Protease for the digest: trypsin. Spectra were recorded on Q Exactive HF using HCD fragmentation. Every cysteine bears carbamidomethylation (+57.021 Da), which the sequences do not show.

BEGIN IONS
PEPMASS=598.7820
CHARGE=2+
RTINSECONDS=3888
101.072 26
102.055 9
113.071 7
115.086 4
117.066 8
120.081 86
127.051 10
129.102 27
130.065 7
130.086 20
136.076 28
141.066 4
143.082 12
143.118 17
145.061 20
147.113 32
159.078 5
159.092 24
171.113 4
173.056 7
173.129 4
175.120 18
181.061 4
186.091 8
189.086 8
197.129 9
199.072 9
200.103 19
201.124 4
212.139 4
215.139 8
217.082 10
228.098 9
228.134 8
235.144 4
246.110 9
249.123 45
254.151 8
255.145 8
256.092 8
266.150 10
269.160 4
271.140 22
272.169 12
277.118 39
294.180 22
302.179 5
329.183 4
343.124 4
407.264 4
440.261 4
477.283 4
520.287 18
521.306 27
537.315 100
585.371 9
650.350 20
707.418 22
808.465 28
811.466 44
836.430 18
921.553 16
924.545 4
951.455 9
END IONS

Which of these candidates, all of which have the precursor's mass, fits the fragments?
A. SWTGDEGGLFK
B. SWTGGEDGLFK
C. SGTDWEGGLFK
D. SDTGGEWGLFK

Choose C, SGTDWEGGLFK. Matched b and y ions per candidate: 5 for A, 3 for B, 9 for C and 4 for D.

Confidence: 99%
Peak labels:
* 102.055 = imm(E)
* 117.066 = a2+
* 120.081 = imm(F)
* 127.051 = b2-H2O+
* 129.102 = y1-H2O+
* 130.086 = y1-NH3+
* 145.061 = b2+
* 147.113 = y1+
* 159.092 = imm(W)
* 228.098 = b3-H2O+
* 228.134 = int(GGL)
* 246.110 = b3+
* 294.180 = y2+
* 343.124 = b4-H2O+
* 407.264 = y3+
* 521.306 = y5+
* 650.350 = y6+
* 836.430 = y7+
* 951.455 = y8+